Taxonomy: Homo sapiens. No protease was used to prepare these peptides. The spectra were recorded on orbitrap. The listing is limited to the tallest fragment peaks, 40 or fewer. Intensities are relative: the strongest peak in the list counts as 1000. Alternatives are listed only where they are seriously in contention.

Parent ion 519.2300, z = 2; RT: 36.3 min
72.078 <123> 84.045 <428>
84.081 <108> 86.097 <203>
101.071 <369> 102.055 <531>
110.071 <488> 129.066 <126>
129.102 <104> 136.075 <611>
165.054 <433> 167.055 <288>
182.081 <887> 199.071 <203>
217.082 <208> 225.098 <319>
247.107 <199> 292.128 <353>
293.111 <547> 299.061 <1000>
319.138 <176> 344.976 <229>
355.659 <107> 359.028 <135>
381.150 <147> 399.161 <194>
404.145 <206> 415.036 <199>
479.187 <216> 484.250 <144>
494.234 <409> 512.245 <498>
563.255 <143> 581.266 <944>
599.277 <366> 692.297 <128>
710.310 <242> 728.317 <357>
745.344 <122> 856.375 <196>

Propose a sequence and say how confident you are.
HSSSLSEQY - 99%

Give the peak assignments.
ion	m/z
y1+	182.08
b2+	225.10
b4+	399.16
b5+	512.25
b6+	599.28
b7+	728.32
b8+	856.38
y2-H2O+	292.13
y2-NH3+	293.11
b4-H2O+	381.15
b5-H2O+	494.23
b6-H2O+	581.27
b7-H2O+	710.31
b7-H2O++	355.66
a5+	484.25
int. SE-H2O	199.07
int. SE	217.08
Imm-E-H2O	84.05
Imm-L/I	86.10
Imm-Q	101.07
Imm-E	102.06
Imm-H	110.07
Imm-Y	136.08